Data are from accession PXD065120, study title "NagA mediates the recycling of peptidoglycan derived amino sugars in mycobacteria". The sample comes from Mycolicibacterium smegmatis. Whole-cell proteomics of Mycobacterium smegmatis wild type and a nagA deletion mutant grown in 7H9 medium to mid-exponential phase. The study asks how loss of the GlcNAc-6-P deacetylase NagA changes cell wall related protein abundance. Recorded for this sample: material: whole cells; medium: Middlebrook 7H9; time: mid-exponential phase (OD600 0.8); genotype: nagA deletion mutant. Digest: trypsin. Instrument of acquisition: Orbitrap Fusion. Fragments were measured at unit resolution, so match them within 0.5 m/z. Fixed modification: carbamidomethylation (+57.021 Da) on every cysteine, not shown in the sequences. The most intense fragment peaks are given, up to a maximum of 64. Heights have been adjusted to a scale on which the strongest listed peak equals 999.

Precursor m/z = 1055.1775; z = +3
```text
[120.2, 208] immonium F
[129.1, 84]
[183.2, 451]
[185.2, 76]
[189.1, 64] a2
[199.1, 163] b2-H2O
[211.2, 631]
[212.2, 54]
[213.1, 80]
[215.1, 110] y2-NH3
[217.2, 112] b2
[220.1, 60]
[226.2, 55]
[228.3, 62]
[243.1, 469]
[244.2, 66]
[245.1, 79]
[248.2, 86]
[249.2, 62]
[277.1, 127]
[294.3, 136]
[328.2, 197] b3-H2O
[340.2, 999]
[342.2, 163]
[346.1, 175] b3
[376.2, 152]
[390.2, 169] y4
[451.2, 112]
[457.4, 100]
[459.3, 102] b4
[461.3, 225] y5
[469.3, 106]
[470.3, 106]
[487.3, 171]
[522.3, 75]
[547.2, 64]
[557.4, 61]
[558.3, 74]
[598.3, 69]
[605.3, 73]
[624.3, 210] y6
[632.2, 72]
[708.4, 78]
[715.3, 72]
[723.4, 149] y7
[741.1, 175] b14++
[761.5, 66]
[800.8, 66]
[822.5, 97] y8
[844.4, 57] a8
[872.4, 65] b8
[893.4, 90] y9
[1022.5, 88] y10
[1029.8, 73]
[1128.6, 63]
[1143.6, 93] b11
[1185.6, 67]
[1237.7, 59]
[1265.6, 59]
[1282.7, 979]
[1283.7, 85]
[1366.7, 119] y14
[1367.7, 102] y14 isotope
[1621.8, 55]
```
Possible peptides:
- DTELDKAVSALHEAFGLGGDDEAVVYAGTGR [good, 90%]
Modified residues: none; Formula: C136H211N37O50; Precursor error: +0.0 ppm; Backbone bonds with an ion: 14 of 30; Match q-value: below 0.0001; Protein: Aspartokinase (ask, I7GFK4)